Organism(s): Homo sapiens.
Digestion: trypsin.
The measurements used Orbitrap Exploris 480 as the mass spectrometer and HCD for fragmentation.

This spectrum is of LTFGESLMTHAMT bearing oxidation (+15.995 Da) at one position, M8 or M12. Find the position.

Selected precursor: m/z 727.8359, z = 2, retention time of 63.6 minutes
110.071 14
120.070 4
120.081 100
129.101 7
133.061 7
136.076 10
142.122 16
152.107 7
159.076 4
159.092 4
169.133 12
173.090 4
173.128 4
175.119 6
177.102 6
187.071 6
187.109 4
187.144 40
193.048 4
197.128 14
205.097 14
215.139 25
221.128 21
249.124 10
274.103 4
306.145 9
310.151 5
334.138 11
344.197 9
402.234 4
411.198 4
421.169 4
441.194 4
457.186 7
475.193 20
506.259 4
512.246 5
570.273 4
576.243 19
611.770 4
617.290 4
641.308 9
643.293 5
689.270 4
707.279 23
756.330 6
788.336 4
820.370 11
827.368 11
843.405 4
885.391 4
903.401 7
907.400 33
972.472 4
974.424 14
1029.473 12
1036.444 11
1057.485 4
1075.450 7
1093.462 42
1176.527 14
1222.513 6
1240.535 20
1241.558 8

The modification is on M12: LTFGESLMTHAM[Oxidation]T. A modification at M12 accounts for y4 at 475.193 and y5 at 576.243, whereas one at M8 does not.

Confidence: probable, 95%
Annotation:
ion	m/z
immonium H	110.071
immonium F	120.081
int. GE-28	159.076
int. FG-28	177.102
int. GE	187.071
a2	187.144
b2-18	197.128
int. FG	205.097
b2	215.139
int. TF-28	221.128
int. TF	249.124
int. GES	274.103
int. TFG	306.145
int. THA	310.151
int. FGE	334.138
b3-18	344.197
y4-64	411.198
int. FGES	421.169
int. MTHA	441.194
y4-18	457.186
y4	475.193
y5-64	512.246
y5	576.243
y11-18^2+	611.770
b6-18	617.290
y6-18	689.270
y6	707.279
y7	820.370
y8-64	843.405
y8	907.400
y9	1036.444
y10-18	1075.450
y10	1093.462
y11-64	1176.527
y11-18	1222.513
y11	1240.535